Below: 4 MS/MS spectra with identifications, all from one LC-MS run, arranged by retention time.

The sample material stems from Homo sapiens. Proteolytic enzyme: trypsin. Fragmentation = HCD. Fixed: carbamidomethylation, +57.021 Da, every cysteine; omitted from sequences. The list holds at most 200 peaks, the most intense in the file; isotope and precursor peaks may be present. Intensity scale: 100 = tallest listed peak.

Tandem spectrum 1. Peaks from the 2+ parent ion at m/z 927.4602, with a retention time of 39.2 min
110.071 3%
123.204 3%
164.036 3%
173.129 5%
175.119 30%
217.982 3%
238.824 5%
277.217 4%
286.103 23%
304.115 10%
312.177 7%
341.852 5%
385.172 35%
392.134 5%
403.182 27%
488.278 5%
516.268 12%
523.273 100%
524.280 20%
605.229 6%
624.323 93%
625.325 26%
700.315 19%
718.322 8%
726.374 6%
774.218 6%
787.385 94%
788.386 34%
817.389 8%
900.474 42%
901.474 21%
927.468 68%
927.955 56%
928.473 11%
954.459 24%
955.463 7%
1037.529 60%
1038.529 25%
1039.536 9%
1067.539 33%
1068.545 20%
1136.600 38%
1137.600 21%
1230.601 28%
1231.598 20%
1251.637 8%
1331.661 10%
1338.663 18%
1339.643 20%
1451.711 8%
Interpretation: SDTVLSDVHLYTPNHR [near certain, 99%]
Molecular formula: C80H124N24O27; Monoisotopic mass: 1852.9068 Da; Bond coverage: 12 of 15; Order not shown by the fragments: S1-T3, P13-N14
Ion assignments:
ion	m/z
immonium H	110.071
y1+	175.119
b3-H2O+	286.103
b3+	304.115
y2+	312.177
b4-H2O+	385.172
b4+	403.182
b5+	516.268
y4+	523.273
y4+ isotope	524.280
y5+	624.323
y5+ isotope	625.325
b7-H2O+	700.315
b7+	718.322
y12++	726.374
y6+	787.385
y6+ isotope	788.386
b8+	817.389
y7+	900.474
y7+ isotope	901.474
precursor++	927.468
b9+	954.459
b9+ isotope	955.463
y8+	1037.529
y8+ isotope	1038.529
a10+	1039.536
b10+	1067.539
b10+ isotope	1068.545
y9+	1136.600
y9+ isotope	1137.600
b11+	1230.601
b11+ isotope	1231.598
y10+	1251.637
b12+	1331.661
y11+	1338.663

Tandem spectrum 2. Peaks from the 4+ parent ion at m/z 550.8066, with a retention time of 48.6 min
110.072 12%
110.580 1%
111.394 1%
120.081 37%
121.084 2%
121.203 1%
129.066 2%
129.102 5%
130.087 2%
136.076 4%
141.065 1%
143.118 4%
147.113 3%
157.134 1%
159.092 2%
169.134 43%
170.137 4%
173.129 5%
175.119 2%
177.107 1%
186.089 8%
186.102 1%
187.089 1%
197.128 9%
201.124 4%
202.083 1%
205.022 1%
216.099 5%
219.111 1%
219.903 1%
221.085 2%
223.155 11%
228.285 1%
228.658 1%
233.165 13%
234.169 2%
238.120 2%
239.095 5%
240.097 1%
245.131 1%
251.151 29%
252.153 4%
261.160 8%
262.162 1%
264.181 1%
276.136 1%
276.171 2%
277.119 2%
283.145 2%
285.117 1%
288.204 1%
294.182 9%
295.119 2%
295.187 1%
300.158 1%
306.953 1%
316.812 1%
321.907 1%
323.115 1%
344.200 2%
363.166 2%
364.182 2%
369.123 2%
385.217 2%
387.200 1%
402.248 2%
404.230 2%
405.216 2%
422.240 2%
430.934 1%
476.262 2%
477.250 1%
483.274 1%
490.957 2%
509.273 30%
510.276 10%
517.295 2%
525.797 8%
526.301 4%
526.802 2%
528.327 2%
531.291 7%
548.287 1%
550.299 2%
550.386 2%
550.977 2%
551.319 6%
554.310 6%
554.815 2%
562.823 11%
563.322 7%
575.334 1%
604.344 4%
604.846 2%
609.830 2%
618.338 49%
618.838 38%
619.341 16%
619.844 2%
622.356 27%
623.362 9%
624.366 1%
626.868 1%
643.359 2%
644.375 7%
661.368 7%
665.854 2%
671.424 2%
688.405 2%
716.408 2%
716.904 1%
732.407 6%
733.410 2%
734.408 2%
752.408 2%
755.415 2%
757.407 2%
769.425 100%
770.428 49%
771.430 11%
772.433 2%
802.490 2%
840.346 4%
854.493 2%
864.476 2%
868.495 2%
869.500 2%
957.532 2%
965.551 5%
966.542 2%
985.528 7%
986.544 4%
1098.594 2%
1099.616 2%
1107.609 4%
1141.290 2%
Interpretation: HLMVRLNSVGQPVFLSQFK [near certain, 99%]
Molecular formula: C101H162N28O25S; Monoisotopic mass: 2199.1987 Da; Bond coverage: 12 of 18; Order not shown by the fragments: H1-L2, M3-S8
Ion assignments:
ion	m/z
immonium H	110.072
immonium F	120.081
immonium F isotope	121.084
y1-H2O+	129.102
y1-NH3+	130.087
y1+	147.113
int PV-CO	169.134
int PV-CO isotope	170.137
int LS-CO	173.129
int GQ	186.089
int PV	197.128
int LS	201.124
int NS	202.083
int SQ	216.099
a2+	223.155
int FL-CO	233.165
int FL-CO isotope	234.169
int LM	245.131
b2+	251.151
b2+ isotope	252.153
int FL	261.160
int FL isotope	262.162
int QF	276.136
y2-H2O+	276.171
y2+	294.182
y2+ isotope	295.187
int LMV	344.200
int SQF	363.166
b3-H2O+	364.182
y6++	385.217
y3-H2O+	404.230
y3-NH3+	405.216
y3+	422.240
b8++	476.262
y8++	483.274
y4+	509.273
y4+ isotope	510.276
b9++	525.797
b9++ isotope	526.301
b9++ 2nd isotope	526.802
b10++	554.310
b10++ isotope	554.815
y5-H2O+	604.344
b11-NH3++	609.830
b11++	618.338
b11++ isotope	618.838
b11++ 2nd isotope	619.341
b11++ 3rd isotope	619.844
y5+	622.356
y5+ isotope	623.362
y5+ 2nd isotope	624.366
y6+	769.425
y6+ isotope	770.428
y6+ 2nd isotope	771.430
y6+ 3rd isotope	772.433
y7+	868.495
y7+ isotope	869.500
y8+	965.551
b10+	1107.609

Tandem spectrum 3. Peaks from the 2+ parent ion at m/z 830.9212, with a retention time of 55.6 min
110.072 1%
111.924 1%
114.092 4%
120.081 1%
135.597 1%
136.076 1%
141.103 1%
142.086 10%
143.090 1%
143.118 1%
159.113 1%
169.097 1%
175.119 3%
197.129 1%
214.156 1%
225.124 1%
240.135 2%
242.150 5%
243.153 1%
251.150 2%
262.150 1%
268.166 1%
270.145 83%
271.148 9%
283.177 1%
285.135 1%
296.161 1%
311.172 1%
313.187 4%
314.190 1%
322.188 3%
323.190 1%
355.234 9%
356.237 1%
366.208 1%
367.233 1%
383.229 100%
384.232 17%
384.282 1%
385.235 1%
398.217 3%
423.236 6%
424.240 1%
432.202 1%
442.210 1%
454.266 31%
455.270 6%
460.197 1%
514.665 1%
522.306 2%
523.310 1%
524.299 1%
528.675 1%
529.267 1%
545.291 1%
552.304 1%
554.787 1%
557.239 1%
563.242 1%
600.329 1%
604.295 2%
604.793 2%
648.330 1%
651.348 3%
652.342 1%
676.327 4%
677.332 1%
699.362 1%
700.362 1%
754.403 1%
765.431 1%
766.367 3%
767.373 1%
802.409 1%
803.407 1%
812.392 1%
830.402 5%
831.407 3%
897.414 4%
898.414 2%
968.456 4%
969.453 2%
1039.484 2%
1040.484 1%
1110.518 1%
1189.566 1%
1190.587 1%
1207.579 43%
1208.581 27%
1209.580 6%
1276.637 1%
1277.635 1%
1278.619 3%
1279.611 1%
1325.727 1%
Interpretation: (+42.01)-VQLAPAAAMDEVTFR [near certain, 99%]
Molecular formula: C73H117N19O23S; Monoisotopic mass: 1659.8290 Da; Bond coverage: 14 of 14; Order not shown by the fragments: none
Ion assignments:
ion	m/z
a1+	114.092
immonium F	120.081
int AP-CO	141.103
b1+	142.086
b1+ isotope	143.090
int AP	169.097
y1+	175.119
int APA	240.135
a2+	242.150
a2+ isotope	243.153
b2+	270.145
b2+ isotope	271.148
int APAA	311.172
int QLA	313.187
int QLA isotope	314.190
y2+	322.188
y2+ isotope	323.190
a3+	355.234
a3+ isotope	356.237
b3+	383.229
b3+ isotope	384.232
b3+ 2nd isotope	385.235
y3+	423.236
y3+ isotope	424.240
int PAAAM	442.210
b4+	454.266
b4+ isotope	455.270
y4+	522.306
y4+ isotope	523.310
int PAAAMD	557.239
y11++	604.295
y11++ isotope	604.793
y5+	651.348
y6+	766.367
y6+ isotope	767.373
y7+	897.414
y7+ isotope	898.414
y8+	968.456
y8+ isotope	969.453
y9+	1039.484
y9+ isotope	1040.484
y10+	1110.518
y11-H2O+	1189.566
y11+	1207.579
y11+ isotope	1208.581
y11+ 2nd isotope	1209.580
y12+	1278.619
y12+ isotope	1279.611

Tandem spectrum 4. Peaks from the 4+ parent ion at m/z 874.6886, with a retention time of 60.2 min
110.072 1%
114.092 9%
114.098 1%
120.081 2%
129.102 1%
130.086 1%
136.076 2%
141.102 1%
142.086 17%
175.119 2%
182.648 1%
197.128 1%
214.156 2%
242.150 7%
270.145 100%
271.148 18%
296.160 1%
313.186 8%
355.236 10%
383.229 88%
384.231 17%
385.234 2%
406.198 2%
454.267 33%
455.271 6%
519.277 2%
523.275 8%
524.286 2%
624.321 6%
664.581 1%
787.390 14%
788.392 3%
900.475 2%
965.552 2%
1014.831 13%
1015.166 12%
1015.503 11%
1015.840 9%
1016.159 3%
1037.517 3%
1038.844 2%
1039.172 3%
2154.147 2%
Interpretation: (+42.01)-VQLAPAAAMDEVTFRSDTVLSDVHLYTPNHR [very likely, 90%]
Molecular formula: C153H239N43O49S; Monoisotopic mass: 3494.7253 Da; Bond coverage: 9 of 30; Order not shown by the fragments: P5-H24, P28-H30
Ion assignments:
ion	m/z
immonium H	110.072
a1+	114.092
immonium F	120.081
immonium Y	136.076
b1+	142.086
y1+	175.119
a2+	242.150
b2+	270.145
b2+ isotope	271.148
int QLA	313.186
a3+	355.236
b3+	383.229
b3+ isotope	384.231
b3+ 2nd isotope	385.234
b4+	454.267
b4+ isotope	455.271
y4+	523.275
y5+	624.321
y6+	787.390
y6+ isotope	788.392
y7+	900.475
y27+++	1014.831
y27+++ isotope	1015.166
y27+++ 2nd isotope	1015.503
y27+++ 3rd isotope	1015.840